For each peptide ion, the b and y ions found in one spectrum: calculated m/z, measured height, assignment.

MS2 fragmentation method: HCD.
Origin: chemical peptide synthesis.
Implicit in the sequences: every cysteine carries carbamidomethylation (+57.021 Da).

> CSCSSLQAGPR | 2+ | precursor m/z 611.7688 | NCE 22
175.119  15 y1
248.070  72 b2
272.172  18 y2
329.193  52 y3
400.230  52 y4
408.101  41 b3
488.237  29 y9++
495.133  20 b4
528.289  54 y5
582.165  6 b5
641.373  39 y6
695.249  7 b6
728.405  57 y7
815.437  99 y8
823.307  16 b7
894.344  18 b8
951.366  13 b9
975.468  100 y9
1062.500  11 y10

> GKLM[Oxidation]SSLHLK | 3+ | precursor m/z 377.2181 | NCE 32
147.113  63 y1
186.124  94 b2
199.132  32 y3++
223.625  5 b4++
255.674  6 y4++
260.197  65 y2
299.208  41 b3
342.706  9 y6++
397.256  92 y3
416.223  15 y7++
435.729  3 b8++
446.243  17 b4
472.765  10 y8++
510.340  39 y4
533.275  5 b5
536.813  4 y9++
597.372  46 y5
620.307  9 b6
684.404  100 y6
733.391  7 b7
831.439  18 y7

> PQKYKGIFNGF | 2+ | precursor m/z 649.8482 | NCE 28
166.086  39 y1
223.108  16 y2
226.119  100 b2
337.151  23 y3
354.214  20 b3
408.242  6 b7++
481.777  12 b8++
484.219  12 y4
517.277  23 b4
537.293  14 y9++
538.798  63 b9++
567.309  66 b10++
601.322  21 y10++
645.372  20 b5
654.325  8 y6
702.393  7 b6
782.420  19 y7
815.477  37 b7
945.483  42 y8
962.546  34 b8
1073.578  87 y9
1076.589  7 b9
1201.636  8 y10

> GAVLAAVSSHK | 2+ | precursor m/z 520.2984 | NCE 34
129.066  3 b2
147.113  3 y1
228.134  68 b3
284.172  12 y2
314.674  2 y6++
341.218  12 b4
350.193  4 y7++
371.204  10 y3
406.735  14 y8++
412.255  7 b5
456.269  7 y9++
458.236  23 y4
483.293  5 b6
557.304  23 y5
628.341  59 y6
699.378  100 y7
812.462  50 y8
911.531  5 y9

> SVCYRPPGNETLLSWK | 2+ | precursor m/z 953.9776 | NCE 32
147.113  51 y1
187.108  11 b2
333.192  96 y2
347.138  17 b3
420.224  100 y3
533.308  30 y4
580.761  9 b10++
631.285  36 b11++
666.303  70 b5
860.927  13 y14++
1031.473  13 b9
1160.515  30 b10
1241.652  57 y11
1261.563  49 b11
1374.647  66 b12
1487.731  74 b13
1574.763  81 b14
1760.842  13 b15

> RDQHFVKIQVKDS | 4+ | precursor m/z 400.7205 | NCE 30
106.050  14 y1
221.077  7 y2
269.130  27 b4++
272.135  100 b2
342.664  37 b5++
349.172  16 y3
392.198  18 b6++
400.194  75 b3
400.896  8 y10+++
409.243  16 y7++
417.903  6 b10+++
448.240  11 y4
456.246  11 b7++
458.777  8 y8++
498.944  5 b12+++
512.788  9 b8++
532.311  14 y9++
537.253  23 b4
576.299  8 y5
576.817  7 b9++
626.352  9 b10++
684.321  8 b5
689.383  11 y6
783.390  17 b6
817.478  9 y7

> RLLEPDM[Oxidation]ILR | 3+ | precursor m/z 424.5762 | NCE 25
175.119  11 y1
256.663  1 b4++
270.192  12 b2
274.665  5 y4++
288.203  27 y2
380.705  65 y6++
383.277  46 b3
401.287  33 y3
436.221  2 b7++
512.319  100 b4
548.323  25 y4
663.349  17 y5
724.399  15 b6
760.402  15 y6
871.434  5 b7

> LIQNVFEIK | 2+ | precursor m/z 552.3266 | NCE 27
147.113  8 y1
227.175  32 b2
260.197  12 y2
355.234  7 b3
389.239  7 y3
439.243  15 y7++
469.277  2 b4
495.785  10 y8++
536.308  19 y4
568.345  3 b5
635.376  8 y5
749.419  33 y6
844.456  2 b7
877.478  100 y7
990.562  9 y8

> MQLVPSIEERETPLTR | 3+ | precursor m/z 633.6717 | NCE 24
260.106  40 b2
373.190  28 b3
472.259  11 b4
501.272  2 y8++
622.336  3 y10++
665.852  1 y11++
714.378  100 y12++
763.912  28 y13++
820.454  69 y14++
884.484  6 y15++

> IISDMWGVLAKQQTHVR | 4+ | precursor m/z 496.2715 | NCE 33
175.119  17 y1
227.175  20 b2
274.187  8 y2
360.881  2 y9+++
411.246  12 y3
429.234  5 b4
448.757  24 y7++
474.937  2 y12+++
484.275  33 y8++
512.294  18 y4
540.817  54 y9++
560.275  1 b5
590.352  18 y10++
618.862  100 y11++
640.353  28 y5
711.902  69 y12++
768.411  55 y6
777.422  20 y13++
803.376  2 b7
834.936  8 y14++
878.452  16 y15++
896.506  32 y7
967.543  37 y8
1080.627  20 y9
1179.696  1 y10
1236.717  7 y11

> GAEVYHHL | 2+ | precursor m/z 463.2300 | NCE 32
129.066  59 b2
132.102  17 y1
258.108  39 b3
269.161  100 y2
285.145  7 y4++
334.679  9 y5++
357.177  6 b4
399.201  4 y6++
406.220  44 y3
434.719  5 y7++
569.283  44 y4
657.299  2 b6
668.352  32 y5
797.394  21 y6

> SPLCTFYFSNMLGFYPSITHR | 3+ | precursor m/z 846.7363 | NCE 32
175.119  12 y1
185.092  7 b2
298.176  5 b3
307.174  1 y5++
312.178  3 y2
355.701  21 y6++
413.226  9 y3
437.233  5 y7++
458.207  6 b4
526.310  6 y4
559.254  5 b5
613.342  12 y5
706.323  9 b6
710.394  100 y6
869.386  16 b7
873.458  30 y7
1016.455  9 b8
1020.526  13 y8
1077.548  72 y9
1103.487  4 b9
1190.632  20 y10
1217.530  10 b10
1321.672  4 y11
1348.570  5 b11
1435.715  2 y12
1522.747  1 y13